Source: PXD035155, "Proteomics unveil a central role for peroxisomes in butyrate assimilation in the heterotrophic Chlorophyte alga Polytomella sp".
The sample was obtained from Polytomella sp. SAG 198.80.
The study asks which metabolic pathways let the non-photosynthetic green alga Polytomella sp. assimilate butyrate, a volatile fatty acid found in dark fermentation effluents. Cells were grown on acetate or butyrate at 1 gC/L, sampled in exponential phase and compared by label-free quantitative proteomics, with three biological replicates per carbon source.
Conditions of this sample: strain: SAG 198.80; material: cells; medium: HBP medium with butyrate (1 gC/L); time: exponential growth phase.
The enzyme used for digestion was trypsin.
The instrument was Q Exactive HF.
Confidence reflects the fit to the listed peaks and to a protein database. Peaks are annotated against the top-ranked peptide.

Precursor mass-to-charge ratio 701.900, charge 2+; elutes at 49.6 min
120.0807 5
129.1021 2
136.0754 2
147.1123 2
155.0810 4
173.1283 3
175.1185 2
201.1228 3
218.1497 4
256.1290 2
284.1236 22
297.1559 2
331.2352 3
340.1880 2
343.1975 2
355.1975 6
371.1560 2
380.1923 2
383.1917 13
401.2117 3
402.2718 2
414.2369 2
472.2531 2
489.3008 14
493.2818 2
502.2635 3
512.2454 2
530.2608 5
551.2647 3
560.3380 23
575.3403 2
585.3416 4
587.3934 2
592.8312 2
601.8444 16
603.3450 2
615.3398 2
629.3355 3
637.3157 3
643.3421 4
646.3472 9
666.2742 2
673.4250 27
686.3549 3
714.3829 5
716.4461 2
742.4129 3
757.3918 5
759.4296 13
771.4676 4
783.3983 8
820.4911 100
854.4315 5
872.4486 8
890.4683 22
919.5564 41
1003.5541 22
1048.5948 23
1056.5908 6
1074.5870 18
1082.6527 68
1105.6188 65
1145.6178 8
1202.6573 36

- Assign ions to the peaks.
  120.0807	imm F
129.1021	y1-H2O
147.1123	y1
155.0810	internal PG
173.1283	a2
201.1228	b2
218.1497	y2
284.1236	internal PGE
331.2352	y3
343.1975	internal LASA
355.1975	b4
371.1560	internal SPGE
383.1917	internal PGEV
402.2718	y4
489.3008	y5
530.2608	internal PGEVF
560.3380	y6
592.8312	y12-H2O++
601.8444	y12++
643.3421	internal PGEVFL
673.4250	y7
820.4911	y8
919.5564	y9
1048.5948	y10
1105.6188	y11
1202.6573	y12

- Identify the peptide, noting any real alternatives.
  LSPGEVFLASALAK
Certainty: confident, 99%
Competing matches: none close
Probably co-isolated: TPGAALMLAELASR, 2+, precursor 700.88. Ions: y1 175.1185, b3 256.1290, y6 646.3472, y7 759.4296, y8 890.4683, y9 1003.5541